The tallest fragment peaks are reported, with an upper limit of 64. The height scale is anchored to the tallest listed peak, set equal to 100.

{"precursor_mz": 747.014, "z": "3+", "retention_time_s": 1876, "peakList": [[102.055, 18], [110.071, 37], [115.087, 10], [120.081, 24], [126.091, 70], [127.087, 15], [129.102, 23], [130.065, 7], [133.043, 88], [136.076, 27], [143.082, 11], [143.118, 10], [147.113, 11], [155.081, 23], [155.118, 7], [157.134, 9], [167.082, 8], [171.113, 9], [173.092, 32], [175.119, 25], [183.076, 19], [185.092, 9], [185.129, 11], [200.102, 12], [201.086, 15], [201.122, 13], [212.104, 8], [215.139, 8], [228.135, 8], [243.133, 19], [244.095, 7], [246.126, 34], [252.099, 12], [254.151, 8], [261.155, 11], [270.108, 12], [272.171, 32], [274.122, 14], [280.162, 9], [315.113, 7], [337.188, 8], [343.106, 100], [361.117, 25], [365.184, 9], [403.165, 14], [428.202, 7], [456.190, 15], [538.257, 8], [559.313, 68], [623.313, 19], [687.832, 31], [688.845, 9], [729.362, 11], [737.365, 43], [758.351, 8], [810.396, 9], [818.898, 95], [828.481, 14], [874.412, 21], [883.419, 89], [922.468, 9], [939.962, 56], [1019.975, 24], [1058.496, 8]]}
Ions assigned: 175.119 = y1 +R, 272.171 = y2 +P, 559.313 = y4 +MR, 280.162 = y4²⁺, 538.257 = y8²⁺, 623.313 = y9²⁺ +K[Acetyl], 687.832 = y10²⁺ +E, 737.365 = y11²⁺ +V, 818.898 = y12²⁺ +Y, 883.419 = y13²⁺ +E, 939.962 = y14²⁺ +L, 1019.975 = y15²⁺ +C[Carbamidomethyl], 201.086 = b2 +EA, 361.117 = b3 +C[Carbamidomethyl], 874.412 = y13-H2O²⁺, 183.076 = b2-H2O, 343.106 = b3-H2O, 456.190 = b4-H2O, 102.055 = a1, 173.092 = a2, 215.139 = internal LE-CO, 243.133 = internal LE, 246.126 = internal C[Carbamidomethyl]L-CO, 274.122 = internal C[Carbamidomethyl]L, 403.165 = internal C[Carbamidomethyl]LE, 126.091 = K(ac)-NH3 immonium, 133.043 = C(cam) immonium, 136.076 = Y immonium, 143.118 = K(ac) immonium
Sequence: EAC[Carbamidomethyl]LEYVEK[Acetyl]NWTDMRPR
Probability: 0.99
Modifications: carbamidomethylation on C3 and acetylation on K9
Matched intensity: 72%
Backbone bonds with an ion: 11 of 16
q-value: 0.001
Protein match: Protein MbtH (SCO3218, Q9Z388)
Position in protein: 45-61
Precursor neutral mass: 2238.020 Da
Order not shown by the fragments: E1-A2, N10-D13, M14-R15

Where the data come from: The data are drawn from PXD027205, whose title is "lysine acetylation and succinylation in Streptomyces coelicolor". Organism: Streptomyces coelicolor. Sample conditions: strain: M145; material: mycelium cells; medium: TSB with 50 mM glucose; time: log phase, 2 days. Protein cleavage by trypsin. The peptide ions were fragmented by HCD; the mass spectrometer was Q Exactive HF-X.